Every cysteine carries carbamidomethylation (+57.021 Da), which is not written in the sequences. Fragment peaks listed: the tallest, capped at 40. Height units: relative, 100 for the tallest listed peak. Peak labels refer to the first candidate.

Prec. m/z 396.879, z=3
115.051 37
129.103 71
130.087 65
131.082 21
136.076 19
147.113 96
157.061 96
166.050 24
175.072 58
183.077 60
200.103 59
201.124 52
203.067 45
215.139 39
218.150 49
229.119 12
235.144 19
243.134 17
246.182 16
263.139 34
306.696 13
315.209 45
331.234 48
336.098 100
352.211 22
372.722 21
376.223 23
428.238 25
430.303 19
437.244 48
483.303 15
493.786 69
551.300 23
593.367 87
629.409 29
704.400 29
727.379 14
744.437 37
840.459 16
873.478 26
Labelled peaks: 147.113 [y(1)+] | 246.182 [y(2)+] | 629.409 [y(5)+] | 315.209 [y(5)++] | 744.437 [y(6)+] | 372.722 [y(6)++] | 873.478 [y(7)+] | 437.244 [y(7)++] | 493.786 [y(8)++] | 551.300 [y(9)++] | 203.067 [b(2)+] | 129.103 [y(1)-H2O+] | 130.087 [y(1)-NH3+] | 306.696 [y(5)-NH3++] | 428.238 [y(7)-H2O++] | 175.072 [a(2)+] | 483.303 [internal-QRVV]
Proposed peptide: SDLEDQRVVK, probability 99%
PTMs: none; Calculated monoisotopic mass: 1187.6146 Da; Intensity explained: 44%; Bonds covered: 7 of 9; Measured neutral mass: 1187.615 Da

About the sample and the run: Sample from Homo sapiens. Recorded for this sample: material: colorectal tissue, microdissected cells (FFPE); clinical group: cancer. The protease used was trypsin. Fragmentation was carried out by HCD.